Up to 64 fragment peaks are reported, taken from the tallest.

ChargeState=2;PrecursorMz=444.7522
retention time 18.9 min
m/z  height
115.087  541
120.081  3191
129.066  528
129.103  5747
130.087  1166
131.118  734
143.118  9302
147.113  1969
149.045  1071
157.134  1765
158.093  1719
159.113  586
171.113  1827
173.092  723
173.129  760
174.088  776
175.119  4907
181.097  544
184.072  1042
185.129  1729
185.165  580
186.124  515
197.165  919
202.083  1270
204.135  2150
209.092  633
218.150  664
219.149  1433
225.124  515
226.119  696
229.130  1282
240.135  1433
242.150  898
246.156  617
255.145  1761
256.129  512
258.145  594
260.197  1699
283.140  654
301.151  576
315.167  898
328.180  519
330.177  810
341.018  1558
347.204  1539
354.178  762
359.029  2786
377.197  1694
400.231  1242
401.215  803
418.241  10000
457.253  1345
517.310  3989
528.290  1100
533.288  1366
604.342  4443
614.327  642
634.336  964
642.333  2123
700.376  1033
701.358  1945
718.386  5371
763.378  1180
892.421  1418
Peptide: GLNSVATAR
Est. probability: 99%
Not ruled out: none
PTMs: none; Mass error: +8.3 ppm; Cleavages seen: 7 of 8; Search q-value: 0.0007; Source protein: Epoxide hydrolase 1 (Ephx1, Q9D379); Protein positions: 198-206; Organism: Mus musculus
Peak labels: 143.118 = a2; 158.093 = y1-NH3; 171.113 = b2; 173.092 = AT internal; 174.088 = NS-CO internal; 175.119 = y1; 184.072 = NS-H2O internal; 202.083 = NS internal; 229.130 = y2-NH3; 240.135 = SVA-H2O internal; 246.156 = y2; 258.145 = SVA internal; 283.140 = NSV-H2O internal; 301.151 = NSV internal; 315.167 = LNS internal; 330.177 = y3-NH3; 347.204 = y3; 354.178 = b4-H2O; 400.231 = y4-H2O; 401.215 = y4-NH3; 418.241 = y4; 517.310 = y5; 604.342 = y6; 700.376 = y7-H2O; 701.358 = y7-NH3; 718.386 = y7
Probably mixed in: LAEKEETGVAMR/3 at m/z 445.23, with 185.129 = b2; 377.197 = y3; 533.288 = y5; 634.336 = y6; 763.378 = y7; 892.421 = y8

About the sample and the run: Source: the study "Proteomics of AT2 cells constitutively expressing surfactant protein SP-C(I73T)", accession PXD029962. Biological source: Mus musculus. Recorded for this sample: strain: C57BL/6J; material: isolated lung alveolar type 2 cells; genotype: wild type (WT/CreERT). The protein sample was treated with trypsin for digestion. Mass spectrometer Q Exactive HF, fragmentation HCD.